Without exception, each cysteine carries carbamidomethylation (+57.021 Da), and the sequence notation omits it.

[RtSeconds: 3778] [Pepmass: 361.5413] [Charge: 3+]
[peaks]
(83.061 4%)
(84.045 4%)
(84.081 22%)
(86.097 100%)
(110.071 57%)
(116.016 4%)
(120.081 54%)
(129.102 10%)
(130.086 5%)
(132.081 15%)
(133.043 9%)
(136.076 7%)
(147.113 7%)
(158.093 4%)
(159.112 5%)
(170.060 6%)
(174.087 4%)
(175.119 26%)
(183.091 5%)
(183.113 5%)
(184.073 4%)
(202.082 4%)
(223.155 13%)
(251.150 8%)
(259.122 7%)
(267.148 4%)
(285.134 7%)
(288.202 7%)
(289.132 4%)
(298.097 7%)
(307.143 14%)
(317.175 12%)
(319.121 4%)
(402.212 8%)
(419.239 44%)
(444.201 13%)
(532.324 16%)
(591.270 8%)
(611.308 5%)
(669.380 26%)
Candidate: LNSVHIPFR
Certainty: 0.98
Other candidates: nothing close
Modifications: none
Formula: C50H79N15O12
Theoretical neutral mass: 1081.6033 Da
Precursor mass error: -1.1 ppm
Bond coverage: 4 of 8
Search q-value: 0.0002
Order not fixed by the main ion series: L1-V4, P7-F8
Assigned peaks: y1 +R (175.119) | y3 +PF (419.239) | y4 +I (532.324) | y5 +H (669.380) | y1-NH3 (158.093) | y3-NH3 (402.212) | b5-H2O 2+ (267.148) | int(NS-CO) (174.087) | int(NS-H2O) (184.073) | int(NS) (202.082) | int(HI-CO) (223.155) | int(HI) (251.150) | immonium L/I (86.097) | immonium H (110.071) | immonium F (120.081)

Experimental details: The sample was sourced from Schistosoma mansoni. Conditions of this sample: material: male head; time: adult, 45 days after mouse infection; sex: male. Proteolytic enzyme: trypsin.